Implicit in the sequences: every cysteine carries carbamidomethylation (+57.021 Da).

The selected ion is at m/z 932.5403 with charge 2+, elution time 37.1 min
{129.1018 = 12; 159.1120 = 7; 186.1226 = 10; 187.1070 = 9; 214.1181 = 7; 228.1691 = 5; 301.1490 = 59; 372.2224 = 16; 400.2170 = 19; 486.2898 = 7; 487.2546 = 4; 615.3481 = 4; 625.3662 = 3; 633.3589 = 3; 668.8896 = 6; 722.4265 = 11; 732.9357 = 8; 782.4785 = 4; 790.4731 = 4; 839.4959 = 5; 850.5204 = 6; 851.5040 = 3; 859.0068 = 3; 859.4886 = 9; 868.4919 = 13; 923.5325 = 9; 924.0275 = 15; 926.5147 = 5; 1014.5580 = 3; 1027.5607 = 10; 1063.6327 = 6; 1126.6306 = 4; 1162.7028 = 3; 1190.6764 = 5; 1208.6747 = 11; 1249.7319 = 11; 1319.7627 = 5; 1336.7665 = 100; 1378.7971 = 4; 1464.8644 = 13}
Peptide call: SVNVKPLVTHRFPLEK (near certain, 99%)
Calculated mass: 1863.0731 Da
Precursor error: -3.8 ppm
Cleavages seen: 11 of 15
Protein: Sorbitol dehydrogenase (SORD, Q00796)
Protein positions: 315-330
Organism: Homo sapiens
Neutral mass: 1863.066 Da
Residues whose order the peaks leave open: S1-V2, H10-R11, P13-E15
Peak assignments: 486.2898 y4, 633.3589 y5, 926.5147 y7, 1027.5607 y8, 1126.6306 y9, 1336.7665 y11, 668.8896 y11^2, 1464.8644 y12, 732.9357 y12^2, 782.4785 y13^2, 839.4959 y14^2, 187.1070 b2, 301.1490 b3, 400.2170 b4, 625.3662 b6, 1378.7971 b12, 859.4886 b15^2, 129.1018 y1-18, 615.3481 y5-18, 159.1120 a2, 372.2224 a4, 923.5325 precursor-18^2, 924.0275 precursor-17^2, 186.1226 int VN-28, 214.1181 int VN, 228.1691 int VK, 487.2546 int FPLE

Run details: The sample was obtained from Homo sapiens. Digestion protease: trypsin. Precursor fragmentation: HCD.